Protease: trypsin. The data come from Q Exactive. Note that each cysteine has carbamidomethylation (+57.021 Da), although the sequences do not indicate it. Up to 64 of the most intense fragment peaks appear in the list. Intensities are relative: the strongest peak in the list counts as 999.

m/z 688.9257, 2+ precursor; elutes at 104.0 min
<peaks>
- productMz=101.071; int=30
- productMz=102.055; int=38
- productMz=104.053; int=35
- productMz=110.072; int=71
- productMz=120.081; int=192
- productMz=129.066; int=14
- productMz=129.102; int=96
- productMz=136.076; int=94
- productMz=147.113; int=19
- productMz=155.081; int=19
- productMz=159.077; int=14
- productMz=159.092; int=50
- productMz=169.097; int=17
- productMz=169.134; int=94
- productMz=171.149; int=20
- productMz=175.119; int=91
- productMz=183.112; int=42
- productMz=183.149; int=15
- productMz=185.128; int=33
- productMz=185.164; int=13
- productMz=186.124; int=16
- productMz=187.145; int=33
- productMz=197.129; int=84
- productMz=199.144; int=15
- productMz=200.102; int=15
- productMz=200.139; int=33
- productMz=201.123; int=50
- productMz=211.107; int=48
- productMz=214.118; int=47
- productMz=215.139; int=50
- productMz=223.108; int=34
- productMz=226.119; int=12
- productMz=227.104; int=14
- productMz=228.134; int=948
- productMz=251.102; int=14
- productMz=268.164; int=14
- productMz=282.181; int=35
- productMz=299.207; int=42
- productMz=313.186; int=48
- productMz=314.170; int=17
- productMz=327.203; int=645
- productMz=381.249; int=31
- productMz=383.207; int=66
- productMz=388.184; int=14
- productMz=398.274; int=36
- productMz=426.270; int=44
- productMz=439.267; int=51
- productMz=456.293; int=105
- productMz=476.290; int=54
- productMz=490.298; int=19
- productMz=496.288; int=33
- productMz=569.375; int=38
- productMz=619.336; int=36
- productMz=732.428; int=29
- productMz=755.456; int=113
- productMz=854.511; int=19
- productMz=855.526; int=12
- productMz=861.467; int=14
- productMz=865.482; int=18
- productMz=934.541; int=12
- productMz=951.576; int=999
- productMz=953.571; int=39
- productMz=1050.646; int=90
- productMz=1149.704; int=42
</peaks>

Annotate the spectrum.
- imm(W), 159.09
- internal PA, 169.10
- internal VP-28, 169.13
- internal VV-28, 171.15
- y1, 175.12
- internal AL, 185.13
- internal NV-28, 186.12
- internal VP, 197.13
- internal VV, 199.14
- a2, 200.14
- b2-17, 211.11
- internal NV, 214.12
- b2, 228.13
- internal IPA, 282.18
- a3, 299.21
- internal NVV, 313.19
- b3, 327.20
- internal PVW, 383.21
- a4, 398.27
- b4, 426.27
- y4-17, 439.27
- y4, 456.29
- y8^2, 476.29
- internal PVWI, 496.29
- y5, 569.38
- y6, 755.46
- y8-17, 934.54
- y8, 951.58
- y9, 1050.65
- y10, 1149.70

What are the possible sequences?
#1 LNVVPVWIPALR - 99%

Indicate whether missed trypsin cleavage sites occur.
Count: 0.

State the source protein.
Sigma-54 dependent DNA-binding response regulator FrgC (frgC, Q1DD85), residues 301 to 312.